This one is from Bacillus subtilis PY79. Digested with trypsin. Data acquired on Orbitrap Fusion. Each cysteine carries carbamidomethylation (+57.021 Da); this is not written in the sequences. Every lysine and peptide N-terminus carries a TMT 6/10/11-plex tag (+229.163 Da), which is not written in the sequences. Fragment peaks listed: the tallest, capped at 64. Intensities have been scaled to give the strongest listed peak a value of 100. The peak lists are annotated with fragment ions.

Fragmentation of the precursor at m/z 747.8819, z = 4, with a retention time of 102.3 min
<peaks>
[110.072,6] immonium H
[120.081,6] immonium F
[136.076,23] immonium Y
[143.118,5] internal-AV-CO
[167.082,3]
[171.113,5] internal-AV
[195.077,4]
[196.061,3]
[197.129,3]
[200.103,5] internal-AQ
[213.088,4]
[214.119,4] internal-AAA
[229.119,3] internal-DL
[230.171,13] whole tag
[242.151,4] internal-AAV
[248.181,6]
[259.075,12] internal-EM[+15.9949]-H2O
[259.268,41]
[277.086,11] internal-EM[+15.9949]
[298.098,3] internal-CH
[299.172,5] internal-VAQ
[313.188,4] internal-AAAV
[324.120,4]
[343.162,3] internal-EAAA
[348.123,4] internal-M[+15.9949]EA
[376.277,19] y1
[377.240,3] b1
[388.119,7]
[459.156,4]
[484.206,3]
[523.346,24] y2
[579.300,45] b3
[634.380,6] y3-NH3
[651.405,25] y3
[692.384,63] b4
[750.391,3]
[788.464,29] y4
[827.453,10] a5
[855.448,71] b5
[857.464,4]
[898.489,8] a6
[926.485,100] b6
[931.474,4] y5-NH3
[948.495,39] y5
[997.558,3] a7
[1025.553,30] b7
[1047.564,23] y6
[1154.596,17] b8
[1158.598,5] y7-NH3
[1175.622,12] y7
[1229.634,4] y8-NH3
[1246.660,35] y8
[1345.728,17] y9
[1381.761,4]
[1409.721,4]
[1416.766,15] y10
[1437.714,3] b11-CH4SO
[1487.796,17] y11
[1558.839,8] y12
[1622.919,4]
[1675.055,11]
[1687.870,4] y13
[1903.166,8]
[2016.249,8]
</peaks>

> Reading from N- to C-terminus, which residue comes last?
K, lysine.

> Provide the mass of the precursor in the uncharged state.
2987.498 Da = 4 × (m/z − 1.00728).

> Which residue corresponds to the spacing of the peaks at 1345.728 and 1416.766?
They sit 71.038 apart, and that matches alanine (A) (residue mass 71.037).

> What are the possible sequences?
1. FSDLYAVEM[+15.9949]EAAAVAQVCHQFK, very strong

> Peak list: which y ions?
y1, y2, y3, y4, y5, y6, y7, y8, y9, y10, y11, y12 and y13.

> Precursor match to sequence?
The m/z should be 747.8805 in theory, so the error is +1.9 ppm.